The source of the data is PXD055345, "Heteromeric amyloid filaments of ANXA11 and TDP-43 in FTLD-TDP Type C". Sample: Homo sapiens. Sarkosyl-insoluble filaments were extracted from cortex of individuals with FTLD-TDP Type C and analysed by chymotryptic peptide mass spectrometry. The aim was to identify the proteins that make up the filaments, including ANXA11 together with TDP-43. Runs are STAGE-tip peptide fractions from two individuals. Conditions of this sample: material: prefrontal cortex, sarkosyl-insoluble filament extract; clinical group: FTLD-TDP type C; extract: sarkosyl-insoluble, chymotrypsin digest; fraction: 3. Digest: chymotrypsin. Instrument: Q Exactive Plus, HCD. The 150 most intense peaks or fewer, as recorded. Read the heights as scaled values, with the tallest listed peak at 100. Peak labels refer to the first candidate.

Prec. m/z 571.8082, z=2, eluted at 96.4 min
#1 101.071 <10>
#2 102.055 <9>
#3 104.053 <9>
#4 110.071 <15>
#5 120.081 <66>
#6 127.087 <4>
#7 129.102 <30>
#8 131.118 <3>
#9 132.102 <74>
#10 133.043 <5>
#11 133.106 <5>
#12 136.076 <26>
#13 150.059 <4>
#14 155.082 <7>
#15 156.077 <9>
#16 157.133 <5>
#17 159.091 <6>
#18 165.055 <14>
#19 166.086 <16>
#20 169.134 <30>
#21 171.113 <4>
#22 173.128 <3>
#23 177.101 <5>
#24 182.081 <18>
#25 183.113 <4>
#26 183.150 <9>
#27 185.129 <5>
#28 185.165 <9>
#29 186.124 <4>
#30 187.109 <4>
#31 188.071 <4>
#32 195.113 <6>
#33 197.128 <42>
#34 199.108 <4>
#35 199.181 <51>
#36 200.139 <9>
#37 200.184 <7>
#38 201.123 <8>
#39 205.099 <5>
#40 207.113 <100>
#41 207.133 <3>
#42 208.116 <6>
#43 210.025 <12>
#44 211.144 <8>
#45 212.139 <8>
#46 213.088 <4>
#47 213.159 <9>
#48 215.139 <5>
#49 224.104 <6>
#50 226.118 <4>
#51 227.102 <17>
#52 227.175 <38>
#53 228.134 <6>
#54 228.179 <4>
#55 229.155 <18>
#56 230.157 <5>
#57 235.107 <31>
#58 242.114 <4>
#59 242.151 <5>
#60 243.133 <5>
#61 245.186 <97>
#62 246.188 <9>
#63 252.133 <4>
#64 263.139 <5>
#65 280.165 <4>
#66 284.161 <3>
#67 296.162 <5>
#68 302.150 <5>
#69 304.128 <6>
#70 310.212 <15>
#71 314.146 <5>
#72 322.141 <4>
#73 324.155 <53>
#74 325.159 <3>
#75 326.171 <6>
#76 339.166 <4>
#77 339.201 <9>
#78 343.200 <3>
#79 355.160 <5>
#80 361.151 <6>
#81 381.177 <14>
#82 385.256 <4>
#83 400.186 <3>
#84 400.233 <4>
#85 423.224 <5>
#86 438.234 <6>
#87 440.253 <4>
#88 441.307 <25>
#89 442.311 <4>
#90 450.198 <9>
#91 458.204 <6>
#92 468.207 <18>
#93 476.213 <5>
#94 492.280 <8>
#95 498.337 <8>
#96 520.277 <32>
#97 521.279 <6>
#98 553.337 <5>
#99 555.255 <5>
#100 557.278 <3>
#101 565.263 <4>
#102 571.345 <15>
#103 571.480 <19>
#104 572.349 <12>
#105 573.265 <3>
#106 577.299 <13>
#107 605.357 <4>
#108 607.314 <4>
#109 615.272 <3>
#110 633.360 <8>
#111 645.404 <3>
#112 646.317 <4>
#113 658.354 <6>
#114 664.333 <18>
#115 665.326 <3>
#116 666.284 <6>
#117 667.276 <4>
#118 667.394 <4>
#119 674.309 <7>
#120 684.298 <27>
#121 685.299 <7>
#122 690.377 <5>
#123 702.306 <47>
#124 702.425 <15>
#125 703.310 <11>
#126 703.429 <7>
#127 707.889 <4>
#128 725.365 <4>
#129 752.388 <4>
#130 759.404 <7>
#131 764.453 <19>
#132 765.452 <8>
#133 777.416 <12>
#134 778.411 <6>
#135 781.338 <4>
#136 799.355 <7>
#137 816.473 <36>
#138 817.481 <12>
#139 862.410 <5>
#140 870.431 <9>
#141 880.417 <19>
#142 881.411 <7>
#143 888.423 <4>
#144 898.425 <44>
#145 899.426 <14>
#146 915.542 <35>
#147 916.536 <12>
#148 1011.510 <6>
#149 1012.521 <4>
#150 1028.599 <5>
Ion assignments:
132.102  y1+
245.186  y2+
441.307  y4+
667.394  y6+
764.453  y7+
235.107  b2+
322.141  b3+
476.213  b5+
702.306  b7+
799.355  b8+
898.425  b9+
1011.510  b10+
227.175  y2-H2O+
304.128  b3-H2O+
361.151  b4-H2O+
458.204  b5-H2O+
555.255  b6-H2O+
684.298  b7-H2O+
781.338  b8-H2O+
880.417  b9-H2O+
207.113  a2+
674.309  a7+
870.431  a9+
224.104  internal SGP-H2O
242.114  internal SGP
252.133  internal GPP
310.212  internal PVL
324.155  internal PPE
326.171  internal EPV
339.166  internal SGPP
381.177  internal GPPE
423.224  internal PEPV
520.277  internal PPEPV
633.360  internal PPEPVL
102.055  imm E
120.081  imm F
133.106  y1+ M+1
208.116  a2+ M+1
228.179  y2-H2O+ M+1
246.188  y2+ M+1
325.159  internal PPE M+1
442.311  y4+ M+1
521.279  internal PPEPV M+1
685.299  b7-H2O+ M+1
703.310  b7+ M+1
765.452  y7+ M+1
899.426  b9+ M+1
1012.521  b10+ M+1
Call: SFSGPPEPVLL (high, 99%)
Chemical formula: C54H83N11O16
Calculated mass: 1141.6019 Da
Precursor error: -0.1 ppm
Source protein: Protein transport protein Sec23A (SEC23A, Q15436)
Residues: 627-637
Organism: Homo sapiens
Precursor neutral mass: 1141.602 Da
Stretches of unproven order: S1-F2, P6-E7